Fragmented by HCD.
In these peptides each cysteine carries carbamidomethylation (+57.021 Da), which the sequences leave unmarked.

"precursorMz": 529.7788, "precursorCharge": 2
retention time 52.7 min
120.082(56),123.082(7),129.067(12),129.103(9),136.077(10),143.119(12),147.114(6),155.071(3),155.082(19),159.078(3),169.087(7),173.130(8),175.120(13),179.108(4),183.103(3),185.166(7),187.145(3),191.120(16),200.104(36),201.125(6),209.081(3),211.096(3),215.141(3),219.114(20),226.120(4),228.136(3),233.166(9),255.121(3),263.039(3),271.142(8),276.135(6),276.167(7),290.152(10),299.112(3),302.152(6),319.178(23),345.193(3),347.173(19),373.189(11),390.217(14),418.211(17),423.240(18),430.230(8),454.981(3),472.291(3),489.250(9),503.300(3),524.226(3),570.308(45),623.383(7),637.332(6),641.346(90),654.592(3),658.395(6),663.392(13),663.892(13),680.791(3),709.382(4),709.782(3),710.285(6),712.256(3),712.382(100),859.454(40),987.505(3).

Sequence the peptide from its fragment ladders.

The precursor ion at m/z 529.7788 carries charge 2+, so its neutral mass is 1057.543 Da.

y ladder from the C-terminus, baseline water + proton = 19.018:
y1 175.120: +156.102 = R
y2 276.167: +101.047 = T
y3 423.240: +147.073 = F
y4 570.308: +147.068 = F
y5 641.346: +71.038 = A
y6 712.382: +71.036 = A
y7 859.454: +147.072 = F
y ion 987.505: +128.051 = a gap that fits Q, or A + G (order open)
Whole peptide (MH+) minus the last y ion: 71.05 = A

Stepping through the b ions from the N-terminus, beginning from a proton (1.007):
b ion 129.067: +128.060 = a gap that fits Q, or A + G (order open)
b ion 200.104: +71.037 = A
b ion 347.173: +147.069 = F
b ion 418.211: +71.038 = A
b ion 489.250: +71.039 = A

Across the two ladders, b 129.067 to the complement of y 987.505: 57.01 = G

Assigned peptide AGAFAAFFTR, theoretical mass 1057.535 Da.

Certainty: 0.99
Labelled peaks: 120.082 [immonium F]; 129.067 [b2]; 175.120 [y1]; 191.120 [internal AF-CO]; 200.104 [b3]; 219.114 [internal AF]; 276.135 [internal GAF]; 276.167 [y2]; 290.152 [internal AFA]; 319.178 [a4]; 347.173 [b4]; 390.217 [a5]; 418.211 [b5]; 423.240 [y3]; 430.230 [y7++]; 489.250 [b6]; 570.308 [y4]; 641.346 [y5]; 712.382 [y6]; 859.454 [y7]; 987.505 [y9]